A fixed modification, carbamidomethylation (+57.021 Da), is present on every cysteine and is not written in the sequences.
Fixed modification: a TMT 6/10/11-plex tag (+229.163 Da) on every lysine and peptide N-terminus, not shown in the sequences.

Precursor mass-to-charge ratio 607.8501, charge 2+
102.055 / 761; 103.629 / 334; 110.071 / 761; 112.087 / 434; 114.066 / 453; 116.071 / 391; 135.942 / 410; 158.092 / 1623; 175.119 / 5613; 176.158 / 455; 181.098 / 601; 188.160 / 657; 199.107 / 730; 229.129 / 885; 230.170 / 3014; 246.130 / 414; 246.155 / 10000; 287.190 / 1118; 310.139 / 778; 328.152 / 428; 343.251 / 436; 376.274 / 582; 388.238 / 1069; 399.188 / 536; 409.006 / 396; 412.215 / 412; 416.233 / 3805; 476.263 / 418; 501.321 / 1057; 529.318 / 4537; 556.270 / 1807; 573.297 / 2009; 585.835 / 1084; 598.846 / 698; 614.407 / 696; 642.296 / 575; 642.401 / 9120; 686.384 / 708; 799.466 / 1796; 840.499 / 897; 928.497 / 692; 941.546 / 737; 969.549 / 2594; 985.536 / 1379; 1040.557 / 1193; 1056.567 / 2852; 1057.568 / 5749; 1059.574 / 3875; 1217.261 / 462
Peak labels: y1 +R at 175.119, y2 +A at 246.155, y5 +PTE at 573.297, y6 +L at 686.384, y7 +I at 799.466, b1 +G at 287.190, b2 +E at 416.233, b3 +I at 529.318, b4 +L at 642.401, b6 +PT at 840.499, b7 +E at 969.549, y1-NH3 at 158.092, y2-NH3 at 229.129, y5-NH3 at 556.270, a2 at 388.238, a3 at 501.321, a4 at 614.407, a7 at 941.546, precursor-H2O++ at 598.846, int PT-H2O at 181.098, int PT at 199.107, int PTE-H2O at 310.139, int PTE at 328.152, int PTEA at 399.188, E immonium at 102.055, R-NH3 immonium at 112.087, tag ion at 230.170
Best match: GEILPTEAR
Assignment confidence: 99%
Modifications: only the fixed ones
Theoretical neutral mass: 1213.6869 Da
Matched intensity: 71%
Bonds covered: 7 of 8
Organism: Gallus gallus
Order taken from the database: P5-T6

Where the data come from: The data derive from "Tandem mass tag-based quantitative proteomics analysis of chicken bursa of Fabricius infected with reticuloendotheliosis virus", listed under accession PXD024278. Sample from Gallus gallus. The sample: strain: specific-pathogen-free chicken; material: bursa of Fabricius; fraction: 5. Enzyme: trypsin. Fragmentation was carried out by HCD, with Q Exactive Plus as the instrument.